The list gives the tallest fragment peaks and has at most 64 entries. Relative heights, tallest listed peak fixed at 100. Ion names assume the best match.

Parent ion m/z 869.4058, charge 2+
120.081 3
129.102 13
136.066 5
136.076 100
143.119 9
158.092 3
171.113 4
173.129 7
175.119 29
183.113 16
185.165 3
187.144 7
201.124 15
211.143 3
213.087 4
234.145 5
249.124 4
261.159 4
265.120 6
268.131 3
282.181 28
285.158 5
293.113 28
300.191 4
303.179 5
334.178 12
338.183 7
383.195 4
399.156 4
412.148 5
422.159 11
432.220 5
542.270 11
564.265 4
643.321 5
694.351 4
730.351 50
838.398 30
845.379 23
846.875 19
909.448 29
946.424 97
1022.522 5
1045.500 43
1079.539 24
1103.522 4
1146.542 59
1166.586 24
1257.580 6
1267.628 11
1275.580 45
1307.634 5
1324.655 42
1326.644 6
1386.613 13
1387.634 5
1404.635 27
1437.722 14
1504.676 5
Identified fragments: 175.119 [y1]; 338.183 [y2]; 542.270 [y4]; 643.321 [y5]; 730.351 [y6]; 845.379 [y7]; 946.424 [y8]; 1045.500 [y9]; 1146.542 [y10]; 1275.580 [y11]; 1404.635 [y12]; 171.113 [b2]; 334.178 [b3]; 158.092 [y1-NH3]; 1257.580 [y11-H2O]; 1386.613 [y12-H2O]; 143.119 [a2]; 265.120 [YE-CO internal]; 293.113 [YE internal]; 422.159 [YEE internal]; 120.081 [Imm-F]; 136.076 [Imm-Y]
Top candidate: GLYEETVTDSTGFYR
Match confidence: 99%
Mods: none
Theoretical neutral mass: 1736.7893 Da
Precursor mass error: +4.4 ppm
Share of listed intensity explained: 61%
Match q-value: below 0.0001
Precursor neutral mass: 1736.797 Da
Further peaks fit a co-eluting peptide: VTVLGTSGLAGSYVEQR (2+, m/z 868.96): 201.124 [b2]; 300.191 [b3]; 303.179 [y2]; 432.220 [y3]; 694.351 [y5]; 909.448 [y8]; 1022.522 [y9]; 1166.586 [y11]; 1267.628 [y12]; 1324.655 [y13]

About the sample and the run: This sample is of Solanum lycopersicum origin. The sample: strain: Micro-Tom; material: stamens from 10 mm floral buds. Enzyme: trypsin. Instrument = Q Exactive.